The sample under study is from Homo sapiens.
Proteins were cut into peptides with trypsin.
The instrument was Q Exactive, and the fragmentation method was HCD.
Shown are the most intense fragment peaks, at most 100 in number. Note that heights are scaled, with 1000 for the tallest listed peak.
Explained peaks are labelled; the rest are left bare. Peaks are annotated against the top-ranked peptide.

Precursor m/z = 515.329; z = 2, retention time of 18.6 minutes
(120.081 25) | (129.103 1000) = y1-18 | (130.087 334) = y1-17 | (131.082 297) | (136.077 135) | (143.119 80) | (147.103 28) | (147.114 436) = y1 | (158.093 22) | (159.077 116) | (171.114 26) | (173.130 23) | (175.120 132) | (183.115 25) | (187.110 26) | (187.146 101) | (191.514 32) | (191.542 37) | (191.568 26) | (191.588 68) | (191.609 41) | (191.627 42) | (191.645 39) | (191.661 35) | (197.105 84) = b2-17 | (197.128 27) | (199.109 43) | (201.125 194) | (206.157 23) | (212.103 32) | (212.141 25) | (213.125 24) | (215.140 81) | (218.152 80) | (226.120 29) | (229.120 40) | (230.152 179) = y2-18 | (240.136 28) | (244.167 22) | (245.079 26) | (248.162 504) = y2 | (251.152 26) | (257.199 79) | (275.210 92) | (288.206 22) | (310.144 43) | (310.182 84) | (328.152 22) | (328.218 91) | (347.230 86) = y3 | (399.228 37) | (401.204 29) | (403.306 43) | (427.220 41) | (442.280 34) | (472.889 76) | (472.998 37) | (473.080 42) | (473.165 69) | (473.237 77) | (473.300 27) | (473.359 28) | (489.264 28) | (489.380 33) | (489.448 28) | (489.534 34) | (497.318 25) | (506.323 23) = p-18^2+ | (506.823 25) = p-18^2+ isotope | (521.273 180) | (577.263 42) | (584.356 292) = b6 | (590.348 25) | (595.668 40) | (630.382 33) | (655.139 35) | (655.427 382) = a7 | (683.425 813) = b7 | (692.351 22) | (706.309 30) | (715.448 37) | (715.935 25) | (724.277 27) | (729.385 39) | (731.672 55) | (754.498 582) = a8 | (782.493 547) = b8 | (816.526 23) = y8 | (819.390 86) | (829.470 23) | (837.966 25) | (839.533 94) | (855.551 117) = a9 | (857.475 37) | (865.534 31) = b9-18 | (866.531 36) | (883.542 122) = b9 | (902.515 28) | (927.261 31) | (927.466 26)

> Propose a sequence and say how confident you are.
GRILSGVVTK
ID confidence: 99%
Other contenders: none found